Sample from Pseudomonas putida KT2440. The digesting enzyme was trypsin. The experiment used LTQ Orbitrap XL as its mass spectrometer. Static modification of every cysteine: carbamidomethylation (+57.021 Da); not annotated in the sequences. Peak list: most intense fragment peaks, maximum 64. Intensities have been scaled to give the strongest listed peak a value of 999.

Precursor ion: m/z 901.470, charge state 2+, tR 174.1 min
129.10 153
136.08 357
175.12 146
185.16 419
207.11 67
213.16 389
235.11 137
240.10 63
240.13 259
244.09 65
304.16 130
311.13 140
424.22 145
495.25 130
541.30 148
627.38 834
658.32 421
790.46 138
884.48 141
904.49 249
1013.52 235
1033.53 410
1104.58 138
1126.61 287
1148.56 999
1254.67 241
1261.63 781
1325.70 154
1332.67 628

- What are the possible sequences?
  VLEQALDENYPLLER, firm, 99%

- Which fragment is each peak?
  1148.56	y9
627.38	y5
1261.63	y10
1332.67	y11
185.16	a2
1033.53	y8
213.16	b2
136.08	imm(Y)
904.49	y7
541.30	b5
175.12	y1
304.16	y2
244.09	int EN
Probable second peptide in the scan: YADQAQLELIYANYK/2 at m/z 901.95, with b2 235.11, y3 424.22, y4 495.25, y5 658.32, y9 1126.61, y10 1254.67, y11 1325.70